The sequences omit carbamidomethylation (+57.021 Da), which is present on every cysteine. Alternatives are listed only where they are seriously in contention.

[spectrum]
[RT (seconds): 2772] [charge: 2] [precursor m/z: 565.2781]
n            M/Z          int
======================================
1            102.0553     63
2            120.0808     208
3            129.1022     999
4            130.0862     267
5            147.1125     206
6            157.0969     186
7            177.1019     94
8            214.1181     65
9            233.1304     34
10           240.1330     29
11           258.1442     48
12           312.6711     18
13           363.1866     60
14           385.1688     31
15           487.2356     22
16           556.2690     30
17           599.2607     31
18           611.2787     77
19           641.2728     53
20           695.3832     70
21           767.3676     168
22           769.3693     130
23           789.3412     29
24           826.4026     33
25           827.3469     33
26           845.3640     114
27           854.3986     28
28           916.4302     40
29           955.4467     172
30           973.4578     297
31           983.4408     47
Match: GVGFGLVDSEK, carrying a sodium ion in place of a proton (+21.982 Da) at an undetermined site (90%)
Protein's organism: Mus musculus; Observed mass: 1128.542 Da
Interpreted peaks:
147.1125	y1
363.1866	y3
599.2607	y5
769.3693	y7
916.4302	y8
973.4578	y9
487.2356	y9^2
157.0969	b2
214.1181	b3
767.3676	b8
854.3986	b9
983.4408	b10
130.0862	y1-NH3
258.1442	y2-H2O
955.4467	y9-H2O
129.1022	a2
826.4026	a9
556.2690	p-H2O^2
102.0553	immonium E
120.0808	immonium F

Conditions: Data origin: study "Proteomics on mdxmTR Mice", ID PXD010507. The sample originates from Mus musculus. Label-free proteomics of skeletal muscle from mdxmTR mice, a Duchenne muscular dystrophy model lacking dystrophin and the telomerase RNA component. Recorded for this sample: strain: mdxmTR; material: skeletal muscle. The enzyme used for digestion was trypsin. The spectra were recorded on Q Exactive.